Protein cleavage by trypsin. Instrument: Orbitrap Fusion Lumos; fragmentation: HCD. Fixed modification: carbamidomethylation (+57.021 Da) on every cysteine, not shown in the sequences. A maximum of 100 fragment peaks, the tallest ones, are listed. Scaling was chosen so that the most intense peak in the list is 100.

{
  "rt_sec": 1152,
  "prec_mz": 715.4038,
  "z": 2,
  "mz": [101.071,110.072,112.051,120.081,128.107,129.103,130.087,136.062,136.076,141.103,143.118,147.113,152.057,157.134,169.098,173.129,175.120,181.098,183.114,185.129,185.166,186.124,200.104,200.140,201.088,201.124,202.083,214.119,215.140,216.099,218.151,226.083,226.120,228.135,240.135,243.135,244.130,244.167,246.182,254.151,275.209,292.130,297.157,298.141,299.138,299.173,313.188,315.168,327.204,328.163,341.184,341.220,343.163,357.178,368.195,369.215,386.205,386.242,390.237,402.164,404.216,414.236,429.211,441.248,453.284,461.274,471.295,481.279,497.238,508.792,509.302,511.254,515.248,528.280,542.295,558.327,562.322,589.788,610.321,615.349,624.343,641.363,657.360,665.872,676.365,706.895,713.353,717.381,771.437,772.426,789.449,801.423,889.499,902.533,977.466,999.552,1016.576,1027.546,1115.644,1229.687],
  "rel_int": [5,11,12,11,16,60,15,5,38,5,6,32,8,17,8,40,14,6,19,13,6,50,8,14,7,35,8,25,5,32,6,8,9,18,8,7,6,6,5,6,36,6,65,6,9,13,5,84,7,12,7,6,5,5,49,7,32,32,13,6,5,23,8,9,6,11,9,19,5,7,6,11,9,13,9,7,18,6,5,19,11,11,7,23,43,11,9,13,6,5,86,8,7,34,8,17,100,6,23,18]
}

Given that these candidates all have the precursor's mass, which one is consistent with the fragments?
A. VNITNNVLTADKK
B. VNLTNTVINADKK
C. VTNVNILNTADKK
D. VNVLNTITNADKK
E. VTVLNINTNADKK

Answer: C
Count of matched b and y ions: 9 for A, 8 for B, 20 for C, 10 for D and 9 for E.

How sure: firm, 99%
Annotation: 129.103 (y1-H2O), 130.087 (y1-NH3), 147.113 (y1), 173.129 (a2), 183.114 (b2-H2O), 186.124 (int(NV-CO)), 200.140 (int(NI-CO)), 201.124 (b2), 214.119 (int(NV)), 216.099 (int(TN)), 228.135 (int(NI)), 244.130 (int(DK)), 275.209 (y2), 297.157 (b3-H2O), 298.141 (b3-NH3), 315.168 (b3), 327.204 (int(VNI)), 328.163 (int(NVN)), 341.220 (int(NIL)), 386.242 (a4), 390.237 (y3), 402.164 (int(NTAD)), 414.236 (b4), 429.211 (int(TNVN)), 441.248 (int(NVNI)), 461.274 (y4), 508.792 (y9++), 511.254 (b5-NH3), 528.280 (b5), 558.327 (y10++), 562.322 (y5), 615.349 (y11++), 624.343 (b6-NH3), 641.363 (b6), 657.360 (y12-NH3++), 665.872 (y12++), 676.365 (y6), 706.895 (prec-NH3++), 771.437 (y7-H2O), 772.426 (y7-NH3), 789.449 (y7), 902.533 (y8), 999.552 (y9-NH3), 1016.576 (y9), 1115.644 (y10), 1229.687 (y11)